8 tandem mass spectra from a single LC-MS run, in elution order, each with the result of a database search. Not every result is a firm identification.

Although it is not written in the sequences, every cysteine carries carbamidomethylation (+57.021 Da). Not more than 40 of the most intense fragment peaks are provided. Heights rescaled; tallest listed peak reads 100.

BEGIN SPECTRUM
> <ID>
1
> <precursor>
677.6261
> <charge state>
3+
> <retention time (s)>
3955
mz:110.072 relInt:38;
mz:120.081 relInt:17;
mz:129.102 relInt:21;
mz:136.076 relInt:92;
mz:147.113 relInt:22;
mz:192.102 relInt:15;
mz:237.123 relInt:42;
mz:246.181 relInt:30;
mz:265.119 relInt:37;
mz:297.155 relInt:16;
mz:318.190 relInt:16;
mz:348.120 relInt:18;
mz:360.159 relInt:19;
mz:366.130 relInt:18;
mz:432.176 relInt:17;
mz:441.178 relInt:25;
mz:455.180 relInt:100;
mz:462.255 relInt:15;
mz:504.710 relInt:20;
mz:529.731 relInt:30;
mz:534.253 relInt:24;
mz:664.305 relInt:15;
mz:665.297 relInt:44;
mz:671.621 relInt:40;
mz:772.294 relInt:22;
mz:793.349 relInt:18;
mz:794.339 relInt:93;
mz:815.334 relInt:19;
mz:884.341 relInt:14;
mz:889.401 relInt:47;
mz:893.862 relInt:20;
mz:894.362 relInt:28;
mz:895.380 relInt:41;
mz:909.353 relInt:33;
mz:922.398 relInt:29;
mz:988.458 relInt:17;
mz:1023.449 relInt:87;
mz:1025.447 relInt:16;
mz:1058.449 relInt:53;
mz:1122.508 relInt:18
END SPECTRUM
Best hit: [Carbamyl]-TTSHMNGHVTEESDSEVK 0.90
Modified residues: carbamylation on the N-terminus | Protein's organism: Homo sapiens | Precursor neutral mass: 2029.856 Da
Peak assignments: 110.07 [imm. H], 129.10 [y(1)-H2O], 147.11 [y(1)], 246.18 [y(2)], 455.18 [b(8)++], 462.26 [y(4)], 504.71 [b(9)++], 664.31 [y(6)], 671.62 [precursor-H2O+++], 772.29 [b(7)], 793.35 [y(7)], 884.34 [b(16)-H2O++], 909.35 [b(8)], 922.40 [y(8)], 1023.45 [y(9)], 1122.51 [y(10)]

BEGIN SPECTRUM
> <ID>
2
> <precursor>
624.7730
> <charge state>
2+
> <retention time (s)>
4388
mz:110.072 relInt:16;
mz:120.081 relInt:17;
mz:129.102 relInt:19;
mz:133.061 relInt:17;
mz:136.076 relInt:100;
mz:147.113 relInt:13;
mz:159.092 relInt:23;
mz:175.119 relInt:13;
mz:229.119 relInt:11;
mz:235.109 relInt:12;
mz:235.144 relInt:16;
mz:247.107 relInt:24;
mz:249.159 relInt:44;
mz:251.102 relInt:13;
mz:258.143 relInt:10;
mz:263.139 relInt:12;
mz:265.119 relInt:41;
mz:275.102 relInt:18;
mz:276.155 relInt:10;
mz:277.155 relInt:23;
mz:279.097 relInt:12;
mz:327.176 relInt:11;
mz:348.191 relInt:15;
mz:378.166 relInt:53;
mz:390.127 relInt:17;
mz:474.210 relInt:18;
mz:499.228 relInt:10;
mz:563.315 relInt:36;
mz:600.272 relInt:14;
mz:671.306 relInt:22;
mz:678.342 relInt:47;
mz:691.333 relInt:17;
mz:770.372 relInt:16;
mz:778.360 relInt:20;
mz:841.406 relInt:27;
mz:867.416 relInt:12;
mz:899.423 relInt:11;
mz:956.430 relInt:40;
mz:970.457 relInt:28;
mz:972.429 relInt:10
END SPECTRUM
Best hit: Q[Deamidated]YDYDSSTIR 0.99
Modified residues: deamidation on Q1 | Protein's organism: Homo sapiens | Precursor neutral mass: 1247.531 Da
Peak assignments: 136.08 [imm. Y], 175.12 [y(1)], 265.12 [a(2)], 275.10 [b(2)-H2O], 390.13 [b(3)-H2O], 563.32 [y(5)], 678.34 [y(6)], 841.41 [y(7)], 956.43 [y(8)]

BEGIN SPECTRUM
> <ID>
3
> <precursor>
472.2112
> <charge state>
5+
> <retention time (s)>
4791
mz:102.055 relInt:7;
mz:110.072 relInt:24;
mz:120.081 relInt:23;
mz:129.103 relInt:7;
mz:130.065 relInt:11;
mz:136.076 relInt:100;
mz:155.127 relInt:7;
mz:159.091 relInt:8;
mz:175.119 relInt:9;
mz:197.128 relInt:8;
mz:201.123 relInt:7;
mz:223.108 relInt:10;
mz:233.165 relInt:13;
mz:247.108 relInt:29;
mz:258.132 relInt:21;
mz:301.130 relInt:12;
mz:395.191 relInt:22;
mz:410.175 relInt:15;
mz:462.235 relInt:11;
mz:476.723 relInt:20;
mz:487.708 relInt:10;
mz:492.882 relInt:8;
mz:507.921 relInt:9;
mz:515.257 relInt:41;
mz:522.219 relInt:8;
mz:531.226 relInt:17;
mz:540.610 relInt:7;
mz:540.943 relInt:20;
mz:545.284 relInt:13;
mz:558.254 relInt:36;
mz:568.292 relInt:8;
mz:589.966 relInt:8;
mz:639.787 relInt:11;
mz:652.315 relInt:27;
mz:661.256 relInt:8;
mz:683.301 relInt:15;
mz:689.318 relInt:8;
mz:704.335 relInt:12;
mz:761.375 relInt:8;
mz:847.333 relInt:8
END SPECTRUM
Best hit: QYN[Deamidated]RDWQSYYYHHPQDR 0.75; QYNRDWQSYYYHHPQDR at M+1 0.15; Q[Deamidated]YNRDWQSYYYHHPQDR 0.10
Protein's organism: Homo sapiens | Precursor neutral mass: 2356.020 Da
Peak assignments (top candidate): 110.07 [imm. H], 136.08 [imm. Y], 159.09 [imm. W], 175.12 [y(1)], 258.13 [y(4)++], 301.13 [internal YH], 395.19 [y(6)++], 476.72 [y(7)++], 487.71 [b(7)-H2O++], 515.26 [y(4)], 531.23 [b(8)-H2O++], 558.25 [y(8)++], 639.79 [y(9)++], 652.32 [y(5)], 661.26 [b(5)-NH3], 683.30 [y(10)++], 847.33 [b(6)-NH3]

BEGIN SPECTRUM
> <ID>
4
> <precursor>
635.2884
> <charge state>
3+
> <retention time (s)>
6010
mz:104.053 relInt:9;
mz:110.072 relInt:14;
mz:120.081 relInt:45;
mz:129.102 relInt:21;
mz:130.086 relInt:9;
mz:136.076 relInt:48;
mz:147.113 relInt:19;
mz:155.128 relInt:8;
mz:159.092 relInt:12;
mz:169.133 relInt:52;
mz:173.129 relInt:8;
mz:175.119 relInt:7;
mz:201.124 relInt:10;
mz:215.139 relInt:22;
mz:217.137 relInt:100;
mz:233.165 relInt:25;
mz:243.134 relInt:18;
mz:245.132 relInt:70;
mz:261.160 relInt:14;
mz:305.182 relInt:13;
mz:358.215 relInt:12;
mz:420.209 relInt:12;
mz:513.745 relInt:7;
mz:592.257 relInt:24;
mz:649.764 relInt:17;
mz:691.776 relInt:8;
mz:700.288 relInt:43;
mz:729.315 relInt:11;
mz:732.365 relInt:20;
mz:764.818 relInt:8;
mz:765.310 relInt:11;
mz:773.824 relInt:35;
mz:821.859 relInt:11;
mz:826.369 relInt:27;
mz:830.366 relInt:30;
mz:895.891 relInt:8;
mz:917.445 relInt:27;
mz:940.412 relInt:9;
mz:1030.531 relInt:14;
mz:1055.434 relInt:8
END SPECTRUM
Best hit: IMLFTNEDNPHGN[Deamidated]DSAK 0.99
Modified residues: deamidation on N13 | Protein's organism: Homo sapiens | Precursor neutral mass: 1902.843 Da
Peak assignments: 104.05 [imm. M], 110.07 [imm. H], 120.08 [imm. F], 129.10 [y(1)-H2O], 130.09 [y(1)-NH3], 147.11 [y(1)], 201.12 [y(2)-NH3], 217.14 [a(2)], 233.17 [internal LF-CO], 245.13 [b(2)], 261.16 [internal LF], 305.18 [y(3)], 358.22 [b(3)], 420.21 [y(4)], 592.26 [y(6)], 649.76 [y(12)++], 691.78 [y(13)-NH3++], 700.29 [y(13)++], 729.32 [y(7)], 764.82 [y(14)-H2O++], 765.31 [y(14)-NH3++], 773.82 [y(14)++], 821.86 [y(15)-NH3++], 826.37 [y(8)], 830.37 [y(15)++], 895.89 [y(16)++], 940.41 [y(9)], 1055.43 [y(10)]

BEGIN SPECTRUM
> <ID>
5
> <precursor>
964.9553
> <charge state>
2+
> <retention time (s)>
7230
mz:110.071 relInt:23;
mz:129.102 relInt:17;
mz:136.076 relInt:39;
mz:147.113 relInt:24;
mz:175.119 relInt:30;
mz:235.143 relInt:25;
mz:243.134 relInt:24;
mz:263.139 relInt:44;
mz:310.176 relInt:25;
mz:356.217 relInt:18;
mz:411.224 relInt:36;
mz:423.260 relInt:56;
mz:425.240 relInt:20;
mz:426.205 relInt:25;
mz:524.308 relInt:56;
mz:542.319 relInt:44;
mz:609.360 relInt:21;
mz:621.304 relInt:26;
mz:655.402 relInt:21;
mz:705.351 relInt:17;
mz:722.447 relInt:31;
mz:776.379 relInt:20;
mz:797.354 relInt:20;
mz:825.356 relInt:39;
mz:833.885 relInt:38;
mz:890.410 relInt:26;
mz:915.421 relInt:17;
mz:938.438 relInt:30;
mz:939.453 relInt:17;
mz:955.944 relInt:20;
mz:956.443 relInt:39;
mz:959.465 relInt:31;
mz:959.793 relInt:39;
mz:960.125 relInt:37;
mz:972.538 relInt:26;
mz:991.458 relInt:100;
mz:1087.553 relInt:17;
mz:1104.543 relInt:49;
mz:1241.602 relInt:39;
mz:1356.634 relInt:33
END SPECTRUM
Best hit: VYYFN[Deamidated]HITNASQWER 0.99
Modified residues: deamidation on N5 | Protein's organism: Homo sapiens | Precursor neutral mass: 1927.896 Da
Peak assignments: 110.07 [imm. H], 136.08 [imm. Y], 175.12 [y(1)], 235.14 [a(2)], 263.14 [b(2)], 426.21 [b(3)], 621.30 [y(10)++], 825.36 [b(6)], 833.89 [y(13)++], 890.41 [y(7)], 915.42 [y(14)++], 938.44 [b(7)], 955.94 [precursor-H2O++], 956.44 [precursor-NH3++], 991.46 [y(8)], 1104.54 [y(9)], 1241.60 [y(10)], 1356.63 [y(11)]

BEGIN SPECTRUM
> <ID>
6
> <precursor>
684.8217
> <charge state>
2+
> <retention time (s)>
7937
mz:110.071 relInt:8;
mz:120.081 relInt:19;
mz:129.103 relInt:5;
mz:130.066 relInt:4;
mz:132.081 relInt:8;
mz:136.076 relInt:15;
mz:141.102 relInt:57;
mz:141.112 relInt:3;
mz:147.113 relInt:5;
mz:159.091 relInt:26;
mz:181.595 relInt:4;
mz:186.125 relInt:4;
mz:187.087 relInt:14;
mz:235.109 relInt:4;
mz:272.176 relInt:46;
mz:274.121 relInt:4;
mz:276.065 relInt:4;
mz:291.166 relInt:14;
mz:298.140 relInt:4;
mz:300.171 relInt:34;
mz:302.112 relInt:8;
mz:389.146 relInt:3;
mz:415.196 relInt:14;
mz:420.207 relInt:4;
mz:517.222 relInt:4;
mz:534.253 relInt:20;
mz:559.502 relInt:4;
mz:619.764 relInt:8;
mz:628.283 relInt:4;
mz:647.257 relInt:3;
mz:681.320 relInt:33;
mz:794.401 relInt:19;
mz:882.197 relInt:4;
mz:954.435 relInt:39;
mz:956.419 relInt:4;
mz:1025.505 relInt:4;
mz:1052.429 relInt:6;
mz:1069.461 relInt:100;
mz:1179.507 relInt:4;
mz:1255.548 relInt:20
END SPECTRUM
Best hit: IWDCLFNEGSK 0.90
Modified residues: only the fixed ones | Protein's organism: Homo sapiens | Precursor neutral mass: 1367.629 Da
Peak assignments: 120.08 [imm. F], 129.10 [y(1)-H2O], 147.11 [y(1)], 159.09 [imm. W], 272.18 [a(2)], 274.12 [internal CL], 276.07 [internal DC], 291.17 [y(3)], 300.17 [b(2)], 302.11 [internal WD], 389.15 [internal DCL], 415.20 [b(3)], 420.21 [y(4)], 517.22 [y(5)-NH3], 534.25 [y(5)], 619.76 [y(10)-NH3++], 628.28 [y(10)++], 681.32 [y(6)], 794.40 [y(7)], 954.44 [y(8)], 1052.43 [y(9)-NH3], 1069.46 [y(9)], 1255.55 [y(10)]

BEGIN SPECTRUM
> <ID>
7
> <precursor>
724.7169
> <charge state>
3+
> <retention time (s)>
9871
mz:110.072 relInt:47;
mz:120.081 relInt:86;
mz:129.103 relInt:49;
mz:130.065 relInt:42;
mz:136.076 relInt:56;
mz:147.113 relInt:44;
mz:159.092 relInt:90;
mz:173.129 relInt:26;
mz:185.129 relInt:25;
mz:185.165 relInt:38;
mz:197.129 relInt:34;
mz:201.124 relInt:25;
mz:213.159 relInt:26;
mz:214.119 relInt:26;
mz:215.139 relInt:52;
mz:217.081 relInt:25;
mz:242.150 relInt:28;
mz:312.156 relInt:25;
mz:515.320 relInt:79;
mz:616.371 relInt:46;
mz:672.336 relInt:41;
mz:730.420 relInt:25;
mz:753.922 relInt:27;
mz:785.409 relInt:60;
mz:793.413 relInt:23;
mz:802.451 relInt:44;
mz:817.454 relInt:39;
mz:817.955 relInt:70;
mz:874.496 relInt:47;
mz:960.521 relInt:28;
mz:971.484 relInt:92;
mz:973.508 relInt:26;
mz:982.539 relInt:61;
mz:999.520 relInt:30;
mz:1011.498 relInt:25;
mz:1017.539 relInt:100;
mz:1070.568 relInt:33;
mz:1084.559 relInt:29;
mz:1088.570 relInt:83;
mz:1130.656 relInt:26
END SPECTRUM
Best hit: EAVKN[Deamidated]LEWIAGGTWTPSALK 0.90
Modified residues: deamidation on N5 | Protein's organism: Homo sapiens | Precursor neutral mass: 2171.129 Da
Peak assignments: 129.10 [y(1)-H2O], 147.11 [y(1)], 159.09 [imm. W], 185.13 [internal IA], 201.12 [y(4)-NH3++], 242.15 [internal IAG], 515.32 [y(5)], 616.37 [y(6)], 785.41 [b(7)], 802.45 [y(7)], 960.52 [y(9)], 971.48 [b(8)], 999.52 [y(10)-H2O], 1017.54 [y(10)], 1070.57 [y(11)-H2O], 1084.56 [b(9)], 1088.57 [y(11)]

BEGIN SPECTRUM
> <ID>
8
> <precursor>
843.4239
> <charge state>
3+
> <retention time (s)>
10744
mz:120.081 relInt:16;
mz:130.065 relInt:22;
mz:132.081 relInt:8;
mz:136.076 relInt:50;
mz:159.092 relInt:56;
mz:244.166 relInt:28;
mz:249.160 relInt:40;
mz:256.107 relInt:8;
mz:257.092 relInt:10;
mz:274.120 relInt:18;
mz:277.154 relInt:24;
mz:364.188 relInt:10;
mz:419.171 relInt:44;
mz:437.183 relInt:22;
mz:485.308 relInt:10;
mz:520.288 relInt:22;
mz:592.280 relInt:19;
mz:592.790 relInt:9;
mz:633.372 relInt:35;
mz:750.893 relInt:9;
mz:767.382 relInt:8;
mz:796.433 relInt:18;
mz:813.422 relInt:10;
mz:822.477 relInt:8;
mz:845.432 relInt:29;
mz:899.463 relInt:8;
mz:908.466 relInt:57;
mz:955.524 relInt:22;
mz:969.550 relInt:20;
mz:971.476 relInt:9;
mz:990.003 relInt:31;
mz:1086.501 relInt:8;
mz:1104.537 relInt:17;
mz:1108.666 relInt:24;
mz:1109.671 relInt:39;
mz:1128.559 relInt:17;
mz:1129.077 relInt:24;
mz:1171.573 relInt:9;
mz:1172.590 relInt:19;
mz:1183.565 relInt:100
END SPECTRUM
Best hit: WSYLYPLATHIPN[Deamidated]SGSFTFTPK 0.90
Modified residues: deamidation on N13 | Protein's organism: Homo sapiens | Precursor neutral mass: 2527.250 Da
Peak assignments: 120.08 [imm. F], 136.08 [imm. Y], 159.09 [imm. W], 244.17 [y(2)], 249.16 [internal YL-CO], 256.11 [b(2)-H2O], 274.12 [b(2)], 277.15 [internal YL], 364.19 [internal SYL], 419.17 [b(3)-H2O], 437.18 [b(3)], 520.29 [internal PLATH], 592.28 [y(11)++], 633.37 [internal PLATHI], 899.46 [y(17)-H2O++], 908.47 [y(17)++], 971.48 [y(9)], 990.00 [y(18)++], 1086.50 [y(10)], 1171.57 [y(21)++], 1183.57 [y(11)]

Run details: The sample was prepared from Homo sapiens. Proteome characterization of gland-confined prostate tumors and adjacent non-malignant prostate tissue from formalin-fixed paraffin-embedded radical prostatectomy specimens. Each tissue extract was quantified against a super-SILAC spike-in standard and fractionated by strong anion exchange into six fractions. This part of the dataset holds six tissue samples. Sample conditions: material: FFPE prostate tissue; extract: whole cell protein extract; method: super-SILAC spike-in, SAX fractionation, Q Exactive. Protein cleavage by trypsin. Peptides were fragmented with HCD.